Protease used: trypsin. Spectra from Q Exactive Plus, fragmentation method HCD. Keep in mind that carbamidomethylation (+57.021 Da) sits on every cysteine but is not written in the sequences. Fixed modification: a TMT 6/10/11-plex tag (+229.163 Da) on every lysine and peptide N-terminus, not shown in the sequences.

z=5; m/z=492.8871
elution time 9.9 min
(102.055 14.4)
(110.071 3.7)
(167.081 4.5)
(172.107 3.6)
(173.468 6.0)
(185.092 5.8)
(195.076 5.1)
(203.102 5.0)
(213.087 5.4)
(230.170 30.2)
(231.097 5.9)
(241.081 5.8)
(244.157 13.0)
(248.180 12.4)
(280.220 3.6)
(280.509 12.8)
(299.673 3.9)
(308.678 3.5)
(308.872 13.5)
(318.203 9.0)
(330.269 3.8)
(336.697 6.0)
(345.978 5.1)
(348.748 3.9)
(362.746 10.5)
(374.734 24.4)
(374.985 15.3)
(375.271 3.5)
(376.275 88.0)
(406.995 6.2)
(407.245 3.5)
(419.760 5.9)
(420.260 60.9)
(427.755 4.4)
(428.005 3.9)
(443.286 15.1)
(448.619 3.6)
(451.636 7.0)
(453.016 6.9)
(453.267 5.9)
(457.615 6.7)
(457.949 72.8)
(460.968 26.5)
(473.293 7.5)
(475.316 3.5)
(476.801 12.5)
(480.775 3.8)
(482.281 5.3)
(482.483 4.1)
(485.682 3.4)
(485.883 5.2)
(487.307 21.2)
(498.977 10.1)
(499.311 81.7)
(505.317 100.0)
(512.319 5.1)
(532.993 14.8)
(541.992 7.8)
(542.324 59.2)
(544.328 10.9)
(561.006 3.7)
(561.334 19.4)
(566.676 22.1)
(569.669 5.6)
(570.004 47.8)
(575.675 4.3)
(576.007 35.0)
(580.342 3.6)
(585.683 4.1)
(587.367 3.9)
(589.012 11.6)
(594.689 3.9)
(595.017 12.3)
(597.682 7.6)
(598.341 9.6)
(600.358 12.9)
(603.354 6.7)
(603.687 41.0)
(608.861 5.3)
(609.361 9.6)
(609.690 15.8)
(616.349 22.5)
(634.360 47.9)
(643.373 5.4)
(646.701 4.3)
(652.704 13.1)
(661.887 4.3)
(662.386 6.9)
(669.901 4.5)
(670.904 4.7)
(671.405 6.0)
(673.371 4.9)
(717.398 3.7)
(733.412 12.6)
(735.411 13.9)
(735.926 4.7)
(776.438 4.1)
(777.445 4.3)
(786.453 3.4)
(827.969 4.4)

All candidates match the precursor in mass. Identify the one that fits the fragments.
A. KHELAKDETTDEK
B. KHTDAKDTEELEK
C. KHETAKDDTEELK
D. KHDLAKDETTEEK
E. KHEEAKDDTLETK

The peptide is KHDLAKDETTEEK (D).

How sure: 0.99
Fragment assignments: 376.28: y1 +K, 505.32: y2 +E, 634.36: y3 +E, 735.41: y4 +T, 362.75: b2^2 +KH, 420.26: b3^2 +D, 280.51: b3^3, 476.80: b4^2 +L, 318.20: b4^3, 512.32: b5^2 +A, 460.97: b6^3 +K, 499.31: b7^3 +D, 542.32: b8^3 +E, 576.01: b9^3 +T, 609.69: b10^3 +T, 652.70: b11^3 +E, 487.31: y2-H2O, 244.16: y2-H2O^2, 616.35: y3-H2O, 308.68: y3-H2O^2, 717.40: y4-H2O, 185.09: TT-H2O internal, 203.10: TT internal, 213.09: ET-H2O internal, 231.10: ET internal, 473.29: KD internal, 544.33: AKD internal, 673.37: AKDE internal, 102.06: imm E, 110.07: imm H, 230.17: tag ion